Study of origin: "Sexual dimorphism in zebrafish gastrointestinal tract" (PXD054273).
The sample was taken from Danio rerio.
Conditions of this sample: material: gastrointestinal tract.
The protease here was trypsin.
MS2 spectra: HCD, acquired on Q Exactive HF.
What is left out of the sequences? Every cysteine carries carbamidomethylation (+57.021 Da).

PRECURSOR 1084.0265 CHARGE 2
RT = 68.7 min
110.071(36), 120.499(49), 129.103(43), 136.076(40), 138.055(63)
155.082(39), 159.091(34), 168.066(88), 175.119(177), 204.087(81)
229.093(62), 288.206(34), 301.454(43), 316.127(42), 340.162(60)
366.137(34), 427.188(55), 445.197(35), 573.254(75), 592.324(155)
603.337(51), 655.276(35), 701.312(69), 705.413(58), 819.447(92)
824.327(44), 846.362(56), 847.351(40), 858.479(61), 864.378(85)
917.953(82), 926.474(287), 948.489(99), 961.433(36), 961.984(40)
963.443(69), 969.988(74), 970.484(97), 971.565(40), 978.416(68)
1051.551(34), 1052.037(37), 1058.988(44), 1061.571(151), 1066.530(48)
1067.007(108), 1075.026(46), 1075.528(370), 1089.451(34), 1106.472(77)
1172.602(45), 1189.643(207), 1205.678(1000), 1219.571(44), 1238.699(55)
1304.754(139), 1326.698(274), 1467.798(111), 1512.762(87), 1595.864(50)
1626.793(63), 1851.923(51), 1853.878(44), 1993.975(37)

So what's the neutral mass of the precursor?
It is 2166.038 Da, since (m/z − 1.00728) × 2 gives that value.

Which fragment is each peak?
{"y1": 175.119, "y5": 592.324, "y6": 705.413, "y7": 819.447, "y8": 948.489, "y9": 1061.571, "y10": 1189.643, "y11": 1326.698, "y12": 1512.762, "y13": 1626.793, "y15": 1851.923, "y15(2+)": 926.474, "y16(2+)": 969.988, "b2": 229.093, "b3": 316.127, "b6": 655.276, "b8": 978.416, "b9": 1106.472, "b10": 1219.571, "y10-NH3": 1172.602, "y15-NH3(2+)": 917.953, "b7-NH3": 824.327, "b9-NH3": 1089.451, "precursor-H2O(2+)": 1075.026, "precursor-NH3(2+)": 1075.528, "int PQN": 340.162, "immonium H": 110.071, "immonium W": 159.091, "y16(2+) isotope": 970.484}

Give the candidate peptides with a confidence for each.
NNSPQNWHQLENIGNFVR
Chance of being right: 99%
Could also be: none in contention

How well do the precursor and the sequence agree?
Calc. m/z 1084.0250, error +1.4 ppm.